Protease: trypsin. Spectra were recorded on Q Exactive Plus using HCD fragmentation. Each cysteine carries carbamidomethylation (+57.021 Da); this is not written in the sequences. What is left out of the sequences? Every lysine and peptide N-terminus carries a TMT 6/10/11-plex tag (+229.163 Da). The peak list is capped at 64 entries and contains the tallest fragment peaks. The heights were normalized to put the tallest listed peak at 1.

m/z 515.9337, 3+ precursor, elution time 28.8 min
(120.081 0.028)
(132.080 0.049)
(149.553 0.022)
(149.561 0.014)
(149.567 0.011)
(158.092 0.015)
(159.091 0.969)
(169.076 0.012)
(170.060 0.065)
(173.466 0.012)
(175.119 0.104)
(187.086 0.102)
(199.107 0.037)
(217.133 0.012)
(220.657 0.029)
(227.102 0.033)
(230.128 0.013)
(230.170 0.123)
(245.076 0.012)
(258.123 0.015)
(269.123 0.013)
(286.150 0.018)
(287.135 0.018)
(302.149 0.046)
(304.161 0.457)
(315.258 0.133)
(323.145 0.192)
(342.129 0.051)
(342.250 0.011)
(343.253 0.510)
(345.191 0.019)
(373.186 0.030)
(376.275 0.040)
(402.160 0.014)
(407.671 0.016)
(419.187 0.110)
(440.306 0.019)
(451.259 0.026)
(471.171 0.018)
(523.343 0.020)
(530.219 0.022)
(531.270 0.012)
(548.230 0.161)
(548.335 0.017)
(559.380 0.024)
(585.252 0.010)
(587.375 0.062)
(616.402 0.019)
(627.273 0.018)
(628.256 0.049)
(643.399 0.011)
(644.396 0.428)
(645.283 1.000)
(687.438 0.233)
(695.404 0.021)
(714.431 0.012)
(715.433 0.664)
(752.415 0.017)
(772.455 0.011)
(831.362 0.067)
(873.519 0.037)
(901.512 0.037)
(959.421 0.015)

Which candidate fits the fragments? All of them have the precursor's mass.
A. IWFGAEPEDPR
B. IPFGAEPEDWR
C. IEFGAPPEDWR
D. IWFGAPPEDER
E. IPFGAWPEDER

It is E, IPFGAWPEDER.

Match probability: 0.99
Annotated peaks: 175.119 is y1, 304.161 is y2, 419.187 is y3, 548.230 is y4, 645.283 is y5, 323.145 is y5^2, 831.362 is y6, 959.421 is y8, 343.253 is b1, 440.306 is b2, 587.375 is b3, 644.396 is b4, 715.433 is b5, 901.512 is b6, 158.092 is y1-NH3, 286.150 is y2-H2O, 287.135 is y2-NH3, 402.160 is y3-NH3, 530.219 is y4-H2O, 627.273 is y5-H2O, 628.256 is y5-NH3, 407.671 is y6-NH3^2, 315.258 is a1, 559.380 is a3, 616.402 is a4, 687.438 is a5, 873.519 is a6, 199.107 is PE-CO internal, 227.102 is PE internal, 230.128 is AW-CO internal, 245.076 is ED internal, 258.123 is AW internal, 302.149 is PFG internal, 342.129 is PED internal, 373.186 is PFGA internal, 471.171 is PEDE internal, 120.081 is imm(F), 159.091 is imm(W), 230.170 is tag ion